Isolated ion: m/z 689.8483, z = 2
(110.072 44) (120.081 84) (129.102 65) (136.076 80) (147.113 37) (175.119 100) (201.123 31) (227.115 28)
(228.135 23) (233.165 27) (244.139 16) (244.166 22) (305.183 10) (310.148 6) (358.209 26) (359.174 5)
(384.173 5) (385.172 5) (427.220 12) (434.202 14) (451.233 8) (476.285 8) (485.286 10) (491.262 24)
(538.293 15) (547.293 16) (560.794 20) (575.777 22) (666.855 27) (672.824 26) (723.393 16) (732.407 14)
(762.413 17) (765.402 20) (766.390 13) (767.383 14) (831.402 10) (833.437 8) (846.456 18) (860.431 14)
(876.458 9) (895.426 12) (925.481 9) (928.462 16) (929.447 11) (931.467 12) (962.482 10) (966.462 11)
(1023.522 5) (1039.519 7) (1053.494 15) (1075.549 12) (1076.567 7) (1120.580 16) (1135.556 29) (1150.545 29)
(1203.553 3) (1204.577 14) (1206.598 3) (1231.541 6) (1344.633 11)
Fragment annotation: 175.119 (y1 +R) | 451.233 (y3 +FE) | 860.431 (y6 +FVY) | 931.467 (y7 +A) | 1135.556 (y9 +GF) | 244.139 (b2 +SR) | 765.402 (b7) | 928.462 (b8 +Y) | 1075.549 (b9 +F) | 1204.577 (b10 +E) | 434.202 (y3-NH3) | 227.115 (b2-NH3) | 120.081 (F immonium) | 136.076 (Y immonium)
Potential peptides:
1. SRGFAFVYFER, firm
Chemical formula: C66H91N17O16
Calculated mass: 1377.6830 Da
Precursor mass error: -0.7 ppm
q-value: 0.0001
From protein: Transformer-2 protein homolog alpha (Tra2a, Q6PFR5)
Species: Mus musculus
Neutral mass: 1377.682 Da
Stretches of unproven order: S1-R2, G3-F4, F6-V7
Another precursor seems to contribute: LFTAHNNMTNYATVWASK (3+), giving 147.113 (y1) | 305.183 (y3) | 491.262 (y4) | 762.413 (y7) | 925.481 (y8) | 1039.519 (y9)

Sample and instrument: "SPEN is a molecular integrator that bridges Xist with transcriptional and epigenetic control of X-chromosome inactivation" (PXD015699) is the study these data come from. Source organism: Mus musculus. Recorded for this sample: material: nuclear extract; extract: GFP-trap immunoprecipitate. The proteins underwent trypsin digestion. Setup: Q Exactive HF-X, HCD.